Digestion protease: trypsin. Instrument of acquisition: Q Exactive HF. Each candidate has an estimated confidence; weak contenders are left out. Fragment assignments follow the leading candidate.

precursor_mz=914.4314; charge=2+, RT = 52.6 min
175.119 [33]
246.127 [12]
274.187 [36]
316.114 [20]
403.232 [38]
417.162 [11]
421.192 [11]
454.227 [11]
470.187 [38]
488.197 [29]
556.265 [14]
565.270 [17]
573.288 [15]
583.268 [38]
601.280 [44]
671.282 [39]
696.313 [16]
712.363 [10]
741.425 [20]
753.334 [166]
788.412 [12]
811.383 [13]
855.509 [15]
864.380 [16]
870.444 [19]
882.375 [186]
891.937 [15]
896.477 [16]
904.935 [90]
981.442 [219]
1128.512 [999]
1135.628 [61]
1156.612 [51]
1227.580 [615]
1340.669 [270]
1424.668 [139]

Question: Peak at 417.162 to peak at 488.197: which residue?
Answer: Observed 71.035, residue mass 71.037, matched to alanine (A).

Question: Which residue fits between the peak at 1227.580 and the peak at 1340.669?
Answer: Gap: 113.089 | Match: leucine or isoleucine (L/I) | Residue mass: 113.084

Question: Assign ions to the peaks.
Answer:
- y1 +R, 175.119
- y4 +QFD, 565.270
- y5 +M, 696.313
- y6 +G, 753.334
- y7 +E, 882.375
- y8 +V, 981.442
- y9 +F, 1128.512
- y10 +V, 1227.580
- y11 +L, 1340.669
- b4, 417.162
- b5 +A, 488.197
- b6 +L, 601.280
- b5-H2O, 470.187
- b6-H2O, 583.268
- a6, 573.288
- int AED, 316.114

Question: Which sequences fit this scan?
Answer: TAEDALVFVEGMQFDR (firm)

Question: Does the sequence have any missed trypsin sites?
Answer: No, none.

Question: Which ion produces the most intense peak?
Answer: The signal at m/z 1128.512 is annotated y9: the last 9 residues (FVEGMQFDR), charge 1+.

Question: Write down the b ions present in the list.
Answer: b4, b5 and b6.